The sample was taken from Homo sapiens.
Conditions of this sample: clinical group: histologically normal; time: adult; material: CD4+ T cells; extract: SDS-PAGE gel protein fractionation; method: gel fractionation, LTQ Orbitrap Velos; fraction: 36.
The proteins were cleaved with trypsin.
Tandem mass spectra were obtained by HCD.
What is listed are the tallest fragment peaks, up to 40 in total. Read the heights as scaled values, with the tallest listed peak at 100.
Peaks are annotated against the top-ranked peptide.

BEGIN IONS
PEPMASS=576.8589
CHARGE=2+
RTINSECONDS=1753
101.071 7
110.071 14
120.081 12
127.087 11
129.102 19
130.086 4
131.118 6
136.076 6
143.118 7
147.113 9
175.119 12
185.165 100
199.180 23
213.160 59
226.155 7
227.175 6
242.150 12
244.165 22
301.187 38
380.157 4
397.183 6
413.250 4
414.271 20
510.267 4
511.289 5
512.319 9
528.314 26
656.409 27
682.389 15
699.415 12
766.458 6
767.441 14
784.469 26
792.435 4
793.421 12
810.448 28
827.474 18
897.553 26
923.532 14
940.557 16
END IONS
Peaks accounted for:
- y_1+, 147.113
- y_2+, 244.165
- y_3+, 301.187
- y_4+, 414.271
- y_5+, 528.314
- y_6+, 656.409
- y_7+, 784.469
- y_8+, 897.553
- y_1-H2O+, 129.102
- y_1-NH3+, 130.086
- y_2-H2O+, 226.155
- y_5-NH3+, 511.289
- y_7-NH3+, 767.441
- int. KNLG, 413.250
- Imm-Q, 101.071
Best match: [Carbamyl]-VLIQKNLGPK (95%)
Chemical formula: C52H93N15O14
Precursor mass error: +0.5 ppm
Protein match: Alpha-adducin (ADD1, P35611)
Taxon: Homo sapiens